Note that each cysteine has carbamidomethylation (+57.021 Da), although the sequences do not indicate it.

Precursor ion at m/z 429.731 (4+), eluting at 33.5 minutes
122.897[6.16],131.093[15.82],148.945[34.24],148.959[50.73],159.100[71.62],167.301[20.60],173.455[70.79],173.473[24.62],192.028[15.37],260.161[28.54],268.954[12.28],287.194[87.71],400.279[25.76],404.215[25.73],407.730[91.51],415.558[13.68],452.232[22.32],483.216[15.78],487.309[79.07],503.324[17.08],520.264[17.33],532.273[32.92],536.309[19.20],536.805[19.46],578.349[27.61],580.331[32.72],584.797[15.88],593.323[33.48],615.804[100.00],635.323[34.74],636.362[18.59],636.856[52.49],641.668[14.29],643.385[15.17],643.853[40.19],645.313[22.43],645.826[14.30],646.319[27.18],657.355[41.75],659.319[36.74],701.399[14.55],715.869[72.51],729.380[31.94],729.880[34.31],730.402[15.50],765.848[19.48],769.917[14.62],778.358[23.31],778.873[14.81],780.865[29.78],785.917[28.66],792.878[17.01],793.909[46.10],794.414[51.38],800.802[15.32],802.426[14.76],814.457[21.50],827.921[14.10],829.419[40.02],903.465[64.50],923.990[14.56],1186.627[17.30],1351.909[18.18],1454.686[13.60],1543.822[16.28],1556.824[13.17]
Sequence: ELSGQNRTEPTSIRK
Conf.: almost certain
PTMs: none; Matched intensity: 51%; Backbone bonds with an ion: 11 of 14; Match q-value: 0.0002; Protein: Ladinin-1 (Lad1, P57016); Position in protein: 459-473; Protein's organism: Mus musculus; Measured neutral mass: 1714.895 Da; Stretches of unproven order: S3-G4, E9-T11
Matched peaks:
131.093: z1+
260.161: c2+
287.194: z2+
400.279: z3+
404.215: c4+
407.730: z7++
452.232: c8++
487.309: z4+
532.273: c5+
536.309: z9++
593.323: z10++
615.804: c11++
646.319: c6+
657.355: z11++
659.319: c12++
715.869: c13++
729.380: z13++
729.880: z13++ M+1
785.917: z14++
793.909: c14++
794.414: c14++ M+1
802.426: c7+
814.457: z7+
903.465: c8+

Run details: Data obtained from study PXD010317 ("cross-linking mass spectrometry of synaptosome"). Organism: Mus musculus. The sample: run type: fraction series; strain: C57BL/6; material: hippocampus; extract: synaptosome fraction; treatment: DSSO cross-linking; fraction: SCX fraction 19. Digestion protease: trypsin. The peptide ions were fragmented by ETD; the mass spectrometer was LTQ Orbitrap Elite.